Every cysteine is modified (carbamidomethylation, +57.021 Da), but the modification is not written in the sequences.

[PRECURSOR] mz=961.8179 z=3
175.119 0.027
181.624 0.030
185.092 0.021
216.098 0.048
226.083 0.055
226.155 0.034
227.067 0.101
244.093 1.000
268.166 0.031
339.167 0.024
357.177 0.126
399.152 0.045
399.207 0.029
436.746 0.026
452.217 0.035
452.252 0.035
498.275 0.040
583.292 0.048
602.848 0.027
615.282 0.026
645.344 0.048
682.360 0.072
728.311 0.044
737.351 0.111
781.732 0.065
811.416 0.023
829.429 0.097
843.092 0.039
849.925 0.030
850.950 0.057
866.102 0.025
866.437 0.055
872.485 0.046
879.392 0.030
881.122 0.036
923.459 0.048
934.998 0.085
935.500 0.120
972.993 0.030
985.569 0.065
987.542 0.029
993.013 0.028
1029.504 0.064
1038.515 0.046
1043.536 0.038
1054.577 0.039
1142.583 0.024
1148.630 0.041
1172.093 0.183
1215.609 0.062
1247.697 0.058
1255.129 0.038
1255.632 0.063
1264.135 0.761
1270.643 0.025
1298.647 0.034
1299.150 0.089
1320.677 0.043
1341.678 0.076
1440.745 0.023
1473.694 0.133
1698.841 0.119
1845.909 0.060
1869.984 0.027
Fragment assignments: 452.217: y4 | 615.282: y5 | 879.392: y7 | 1473.694: y13 | 737.351: y13^2 | 1698.841: y15 | 849.925: y15^2 | 1845.909: y16 | 923.459: y16^2 | 972.993: y17^2 | 1172.093: y21^2 | 1215.609: y22^2 | 1264.135: y23^2 | 843.092: y23^3 | 1320.677: y24^2 | 244.093: b2 | 357.177: b3 | 1029.504: y18-H2O^2 | 1255.129: y23-H2O^2 | 1255.632: y23-NH3^2 | 226.083: b2-H2O | 227.067: b2-NH3 | 339.167: b3-H2O | 216.098: a2 | 185.092: int PS | 226.155: int PK | 268.166: int PGL | 399.207: int PGLM | 452.252: int PSPGL | 498.275: int PGLMV | 583.292: int PSPGLM | 645.344: int PGLMVF
Best match: DQIPSPGLMVFPKPPSALEYTYSMSK
Conf.: very likely
Modified residues: none | Chemical formula: C132H203N29O39S2 | Calculated monoisotopic mass: 2882.4234 Da | Error: +2.9 ppm | Measured neutral mass: 2882.432 Da | Order not shown by the fragments: D1-Q2, P6-M9, P12-K13, P14-E19, Y20-T21, S23-K26

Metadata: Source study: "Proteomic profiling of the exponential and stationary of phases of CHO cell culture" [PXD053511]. The specimen is from Cricetulus griseus. The sample: strain: CHO-K1GS (non-antibody producing); material: cell pellet; medium: CD FortiCHO with 4 mM L-glutamine; treatment: cycloheximide before harvest; dose: 100 µg/ml for 5 min; time: 96 h (exponential phase). Enzyme used for proteolysis: trypsin. Instrument = Orbitrap Eclipse; fragmentation = HCD.